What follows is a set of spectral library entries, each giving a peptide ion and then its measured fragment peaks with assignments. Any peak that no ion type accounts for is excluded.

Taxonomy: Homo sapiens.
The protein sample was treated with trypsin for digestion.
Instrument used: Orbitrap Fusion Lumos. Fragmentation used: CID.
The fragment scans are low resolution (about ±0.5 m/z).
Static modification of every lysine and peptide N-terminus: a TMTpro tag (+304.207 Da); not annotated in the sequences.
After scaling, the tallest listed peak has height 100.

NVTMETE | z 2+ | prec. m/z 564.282
249.17	15	y2
360.12	3	y3-H2O
378.10	5	y3
509.07	3	y4
518.24	4	b2
555.18	100	precursor-H2O^2
610.12	3	y5
619.27	6	b3
750.39	14	b4
879.40	37	b5
980.37	7	b6
Probability: 99%

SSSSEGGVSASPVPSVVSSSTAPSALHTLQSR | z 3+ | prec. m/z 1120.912
604.17	12	y5
741.38	26	y6
742.28	14	y6 isotope
782.41	16	b5
854.41	13	y7
855.39	9	y7 isotope
896.32	16	b7
963.34	94	y19^2
995.43	40	b8
996.50	25	b8 isotope
1012.41	9	y9 or y20^2
1061.44	30	y21^2
1082.43	16	b9
1083.52	12	b9 isotope
1104.67	17	y22^2
1109.42	95	y10
1135.45	14	b10-H2O
1136.28	11	b10-H2O isotope
1153.41	28	b10
1154.29	19	b10 isotope
1180.45	18	y11
1222.53	11	b11-H2O
1240.50	51	b11
1241.48	36	b11 isotope
1281.50	12	y12
1368.64	11	y13
1436.61	89	b13
1437.66	100	y14-H2O
1438.68	36	y14-H2O isotope
1455.69	9	y14
1542.70	25	y15
1543.74	29	y15 isotope
1641.75	13	y16
Probability: 99%

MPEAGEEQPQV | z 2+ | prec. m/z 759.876
326.04	3	y3-NH3
343.06	43	y3
436.12	10	b1
471.08	2	y4
600.22	2	y5
661.93	9	b3
733.18	5	b4
750.65	24	precursor-H2O^2
857.34	4	y8
919.36	6	b6
1083.47	14	y10
1176.30	100	b8
Probability: 99%